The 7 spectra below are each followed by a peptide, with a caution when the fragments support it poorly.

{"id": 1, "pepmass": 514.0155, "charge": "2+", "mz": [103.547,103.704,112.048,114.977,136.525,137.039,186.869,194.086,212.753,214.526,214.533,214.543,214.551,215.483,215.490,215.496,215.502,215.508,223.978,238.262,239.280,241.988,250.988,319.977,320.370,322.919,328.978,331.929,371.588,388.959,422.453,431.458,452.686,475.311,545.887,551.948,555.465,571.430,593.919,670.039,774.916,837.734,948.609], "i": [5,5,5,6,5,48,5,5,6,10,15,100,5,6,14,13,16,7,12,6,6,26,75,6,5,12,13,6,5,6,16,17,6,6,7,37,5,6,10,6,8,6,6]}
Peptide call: no confident match

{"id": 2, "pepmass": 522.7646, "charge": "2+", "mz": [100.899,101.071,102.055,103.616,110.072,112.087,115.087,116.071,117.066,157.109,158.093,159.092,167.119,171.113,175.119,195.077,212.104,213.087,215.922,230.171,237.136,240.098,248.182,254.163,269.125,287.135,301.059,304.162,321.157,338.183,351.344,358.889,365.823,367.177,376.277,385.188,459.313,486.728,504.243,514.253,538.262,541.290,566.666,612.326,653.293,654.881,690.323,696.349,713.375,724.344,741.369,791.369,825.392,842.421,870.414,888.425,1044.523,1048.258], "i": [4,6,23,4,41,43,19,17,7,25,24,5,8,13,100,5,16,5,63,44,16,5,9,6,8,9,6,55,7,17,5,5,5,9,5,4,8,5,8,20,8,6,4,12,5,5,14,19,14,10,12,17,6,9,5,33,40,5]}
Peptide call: no reliable match

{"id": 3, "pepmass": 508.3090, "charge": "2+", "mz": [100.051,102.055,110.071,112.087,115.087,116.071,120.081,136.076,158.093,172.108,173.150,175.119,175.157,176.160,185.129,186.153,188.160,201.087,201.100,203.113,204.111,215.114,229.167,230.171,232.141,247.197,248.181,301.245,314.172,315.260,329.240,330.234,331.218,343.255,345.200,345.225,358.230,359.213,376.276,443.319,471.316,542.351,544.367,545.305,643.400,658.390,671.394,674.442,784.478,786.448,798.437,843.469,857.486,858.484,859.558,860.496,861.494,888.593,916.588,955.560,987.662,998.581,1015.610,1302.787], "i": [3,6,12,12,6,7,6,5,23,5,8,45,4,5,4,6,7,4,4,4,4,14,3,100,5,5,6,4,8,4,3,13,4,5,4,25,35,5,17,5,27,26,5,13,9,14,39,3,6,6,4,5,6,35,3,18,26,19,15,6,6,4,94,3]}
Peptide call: [TMT6plex]-QIAELGR, 85%; another sequence or form, 15%
Protein match: TBC1 domain family member 2A (TBC1D2, Q9BYX2)
Residues: 368-374
Assignments:
  230.171 cleaved tag
  1015.610 p
  175.119 y1
  671.394 b4
  358.230 b1
  471.316 b2
  542.351 b3
  345.225 y3
  158.093 y1-NH3
  658.390 y6
  215.114 y2-NH3
  330.234 a1
  545.305 y5
  112.087 imm. R-NH3
  643.400 a4
  314.172 int. IAE
  784.478 b5
  102.055 imm. E
  232.141 y2
  443.319 a2

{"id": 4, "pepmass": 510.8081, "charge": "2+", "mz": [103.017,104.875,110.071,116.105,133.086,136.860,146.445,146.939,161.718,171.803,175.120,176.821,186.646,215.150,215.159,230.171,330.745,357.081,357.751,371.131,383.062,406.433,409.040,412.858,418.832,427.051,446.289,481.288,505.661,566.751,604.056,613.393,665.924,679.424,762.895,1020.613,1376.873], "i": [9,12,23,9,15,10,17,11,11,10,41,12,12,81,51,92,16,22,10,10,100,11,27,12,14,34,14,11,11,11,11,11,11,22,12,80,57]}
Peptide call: unknown

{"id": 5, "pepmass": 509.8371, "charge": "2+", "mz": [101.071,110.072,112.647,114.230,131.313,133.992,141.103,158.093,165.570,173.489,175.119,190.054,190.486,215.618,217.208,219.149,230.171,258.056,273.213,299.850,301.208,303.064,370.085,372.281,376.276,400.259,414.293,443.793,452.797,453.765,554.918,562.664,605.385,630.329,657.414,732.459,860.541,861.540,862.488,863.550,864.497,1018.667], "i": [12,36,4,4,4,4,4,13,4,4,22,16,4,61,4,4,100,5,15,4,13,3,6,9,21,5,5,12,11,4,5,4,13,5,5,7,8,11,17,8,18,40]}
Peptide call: not identified

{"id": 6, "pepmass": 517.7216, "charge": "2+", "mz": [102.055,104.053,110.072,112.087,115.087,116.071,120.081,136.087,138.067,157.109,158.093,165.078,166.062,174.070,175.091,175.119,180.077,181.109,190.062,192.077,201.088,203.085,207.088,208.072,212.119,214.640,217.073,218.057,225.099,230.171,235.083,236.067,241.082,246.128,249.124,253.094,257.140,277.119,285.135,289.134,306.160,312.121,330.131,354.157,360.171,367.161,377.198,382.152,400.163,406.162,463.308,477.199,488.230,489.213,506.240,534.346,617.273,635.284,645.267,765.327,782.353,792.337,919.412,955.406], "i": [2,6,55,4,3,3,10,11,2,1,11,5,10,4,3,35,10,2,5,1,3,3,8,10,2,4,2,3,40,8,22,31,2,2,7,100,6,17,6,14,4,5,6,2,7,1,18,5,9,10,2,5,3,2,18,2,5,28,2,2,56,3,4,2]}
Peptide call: no peptide assigned

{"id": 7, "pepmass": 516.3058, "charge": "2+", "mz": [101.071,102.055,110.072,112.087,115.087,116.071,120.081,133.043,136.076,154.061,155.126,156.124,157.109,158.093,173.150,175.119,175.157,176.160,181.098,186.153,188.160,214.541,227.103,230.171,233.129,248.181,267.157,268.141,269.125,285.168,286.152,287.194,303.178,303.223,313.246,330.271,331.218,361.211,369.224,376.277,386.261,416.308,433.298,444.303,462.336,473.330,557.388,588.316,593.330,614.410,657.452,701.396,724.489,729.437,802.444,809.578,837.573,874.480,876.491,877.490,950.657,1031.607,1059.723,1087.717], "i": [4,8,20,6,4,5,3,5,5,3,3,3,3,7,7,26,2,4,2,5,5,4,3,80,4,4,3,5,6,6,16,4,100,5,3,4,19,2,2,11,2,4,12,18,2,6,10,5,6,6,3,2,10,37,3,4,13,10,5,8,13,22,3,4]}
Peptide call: [TMT6plex]-TILGDQR, 80%; another sequence or form, 20%
Assignments:
  303.178 y2
  230.171 cleaved tag
  729.437 b5
  175.119 y1
  1031.607 p
  331.218 b1
  444.303 b2
  286.152 y2-NH3
  557.388 b3
  158.093 y1-NH3
  285.168 y2-H2O
  614.410 b4
  112.087 imm. R-NH3
  588.316 y5
  303.223 a1
  416.308 a2
  101.071 imm. Q
  157.109 y1-H2O
  701.396 y6

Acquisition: Species: Homo sapiens. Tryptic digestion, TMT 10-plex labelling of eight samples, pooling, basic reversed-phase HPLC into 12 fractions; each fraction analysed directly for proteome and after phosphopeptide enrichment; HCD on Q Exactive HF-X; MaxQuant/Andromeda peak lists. The peptides come from proteins digested with trypsin. Recorded on Q Exactive HF-X. Fragments with a clear isotope pattern were recalculated as singly charged ions.